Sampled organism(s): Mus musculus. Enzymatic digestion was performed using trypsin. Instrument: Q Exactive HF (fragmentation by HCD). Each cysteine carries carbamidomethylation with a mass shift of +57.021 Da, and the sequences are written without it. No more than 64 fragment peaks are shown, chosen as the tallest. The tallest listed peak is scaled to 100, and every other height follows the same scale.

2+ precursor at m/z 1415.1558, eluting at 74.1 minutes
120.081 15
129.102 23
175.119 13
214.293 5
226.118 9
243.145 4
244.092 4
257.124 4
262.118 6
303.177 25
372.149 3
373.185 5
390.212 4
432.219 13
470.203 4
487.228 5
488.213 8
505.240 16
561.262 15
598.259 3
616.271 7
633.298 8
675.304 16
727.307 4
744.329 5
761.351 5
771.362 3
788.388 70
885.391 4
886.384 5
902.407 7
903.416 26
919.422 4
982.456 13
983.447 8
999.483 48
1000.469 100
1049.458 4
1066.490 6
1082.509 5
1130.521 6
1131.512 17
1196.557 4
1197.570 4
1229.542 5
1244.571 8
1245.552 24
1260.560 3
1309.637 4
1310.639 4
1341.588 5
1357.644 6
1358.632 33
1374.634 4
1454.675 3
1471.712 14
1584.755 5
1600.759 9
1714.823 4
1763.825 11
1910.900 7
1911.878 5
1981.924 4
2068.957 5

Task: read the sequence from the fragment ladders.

Neutral precursor mass: 2828.297 Da, from m/z 1415.1558 at charge 2+.

y ladder, starting at 19.018 for water plus a proton, read from the C-terminus:
y1 175.119: +156.101 = R
y2 303.177: +128.058 = Q
y3 432.219: +129.042 = E
y4 561.262: +129.043 = E
y5 675.304: +114.042 = N
y6 788.388: +113.084 = L/I
y7 903.416: +115.028 = maybe D
y8 1000.469: +97.053 = P
y9 1131.512: +131.043 = M
y10 1245.552: +114.040 = N
y11 1358.632: +113.080 = L/I
y13 1600.759: +242.127 = possibly E + L/I, or K + N
y14 1763.825: +163.066 = Y
y15 1910.900: +147.075 = F
y16 1981.924: +71.024 = A
y17 2068.957: +87.033 = S
Gap between the last y ion and the whole peptide (MH+): 760.35 = an unresolved gap

In the b series, reading runs from the N-terminus and begins at a proton (1.007):
b2 262.118: +261.111 = possibly F + N
b3 390.212: +128.094 = K
b4 505.240: +115.028 = D
b5 633.298: +128.058 = Q
b6 761.351: +128.053 = Q
b8 919.422: +158.071 = possibly A + S, or G + T
b9 1066.490: +147.068 = F
b(n) 1584.755: +518.265 = an unresolved gap

Partial sequence: <gap 261.111>KDQQSAFY<gap 242.127>LNMP<gap 115.028>LNEEQR. Leu and Ile weigh the same, so both are written L.

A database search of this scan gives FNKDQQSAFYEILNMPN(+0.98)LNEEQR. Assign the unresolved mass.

The gap of 261.111 is FN, calculated 261.111.
The gap of 242.127 is EI, calculated 242.127.
The gap of 115.028 is N(+0.98), calculated 115.027.
Calculated mass 2828.308 Da; observed 2828.297 Da.

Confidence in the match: 0.98
Interpreted peaks: 120.08 immonium F | 175.12 y1 | 243.15 NK internal | 244.09 DQ internal | 257.12 QQ internal | 262.12 b2 | 303.18 y2 | 372.15 DQQ internal | 373.19 b3-17 | 390.21 b3 | 432.22 y3 | 487.23 b4-18 | 488.21 b4-17 | 505.24 b4 | 561.26 y4 | 616.27 b5-17 | 633.30 b5 | 675.30 y5 | 744.33 b6-17 | 761.35 b6 | 771.36 y6-17 | 788.39 y6 | 886.38 y7-17 | 902.41 b8-17 | 903.42 y7 | 919.42 b8 | 982.46 y8-18 | 983.45 y8-17 | 1000.47 y8 | 1049.46 b9-17 | 1066.49 b9 | 1131.51 y9 | 1245.55 y10 | 1358.63 y11 | 1584.76 b13 | 1600.76 y13 | 1763.83 y14 | 1910.90 y15 | 1981.92 y16 | 2068.96 y17